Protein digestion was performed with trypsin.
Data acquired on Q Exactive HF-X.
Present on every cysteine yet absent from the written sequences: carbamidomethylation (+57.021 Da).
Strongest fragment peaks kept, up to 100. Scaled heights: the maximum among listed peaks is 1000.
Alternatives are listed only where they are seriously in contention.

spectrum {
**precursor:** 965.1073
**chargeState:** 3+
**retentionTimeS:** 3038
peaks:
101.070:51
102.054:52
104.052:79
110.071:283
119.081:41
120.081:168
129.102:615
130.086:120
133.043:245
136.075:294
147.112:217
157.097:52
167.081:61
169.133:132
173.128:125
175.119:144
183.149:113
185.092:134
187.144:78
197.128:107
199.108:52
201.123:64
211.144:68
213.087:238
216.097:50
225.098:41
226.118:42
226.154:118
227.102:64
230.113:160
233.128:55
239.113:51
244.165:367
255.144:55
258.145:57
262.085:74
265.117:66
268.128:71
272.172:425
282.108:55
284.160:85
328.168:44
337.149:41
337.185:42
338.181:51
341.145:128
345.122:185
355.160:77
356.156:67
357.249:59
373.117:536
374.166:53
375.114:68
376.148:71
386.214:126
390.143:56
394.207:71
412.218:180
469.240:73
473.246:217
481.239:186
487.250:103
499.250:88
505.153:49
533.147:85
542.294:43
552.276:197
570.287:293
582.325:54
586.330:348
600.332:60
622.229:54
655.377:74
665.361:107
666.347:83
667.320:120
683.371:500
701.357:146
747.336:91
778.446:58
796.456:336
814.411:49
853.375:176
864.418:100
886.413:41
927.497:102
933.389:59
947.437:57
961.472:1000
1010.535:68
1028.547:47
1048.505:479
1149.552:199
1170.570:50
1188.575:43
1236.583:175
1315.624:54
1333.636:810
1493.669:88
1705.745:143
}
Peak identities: 101.070 [immonium Q], 104.052 [immonium M], 133.043 [immonium C(cam)], 136.075 [immonium Y], 157.097 [int PS-CO], 167.081 [int PS-H2O], 169.133 [a(2)], 173.128 [int LS-CO], 175.119 [y(1)], 185.092 [int PS], 197.128 [b(2)], 201.123 [int LS], 213.087 [int PD], 216.097 [int SQ], 255.144 [y(2)-NH3], 262.085 [int TC], 272.172 [y(2)], 284.160 [b(3)], 345.122 [int CPS], 373.117 [int CPD], 374.166 [int SQSA], 376.148 [int PYD], 386.214 [y(3)], 394.207 [b(4)-H2O], 412.218 [b(4)], 473.246 [y(4)], 481.239 [y(8)^2], 499.250 [b(5)], 533.147 [int CPDC], 542.294 [a(6)], 552.276 [b(6)-H2O], 570.287 [b(6)], 586.330 [y(5)], 655.377 [a(7)], 665.361 [b(7)-H2O], 666.347 [b(7)-NH3], 667.320 [y(12)^2], 683.371 [b(7)], 701.357 [y(6)], 747.336 [y(13)^2], 778.446 [b(8)-H2O], 796.456 [b(8)], 853.375 [y(15)^2], 864.418 [y(7)], 927.497 [b(9)], 933.389 [y(16)^2], 961.472 [y(8)], 1010.535 [b(10)-H2O], 1028.547 [b(10)], 1048.505 [y(9)], 1149.552 [y(10)], 1170.570 [b(11)-H2O], 1188.575 [b(11)], 1236.583 [y(11)], 1315.624 [y(12)-H2O], 1333.636 [y(12)], 1493.669 [y(13)], 1705.745 [y(15)]
Hits:
#1 PVSQSAIIMTCPDCPSTSPYDLSNPR: 99%
Elemental formula: C121H193N33O43S3; Calculated monoisotopic mass: 2892.3092 Da; Share of listed intensity explained: 71%; Bond coverage: 23 of 25; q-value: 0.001; Precursor neutral mass: 2892.300 Da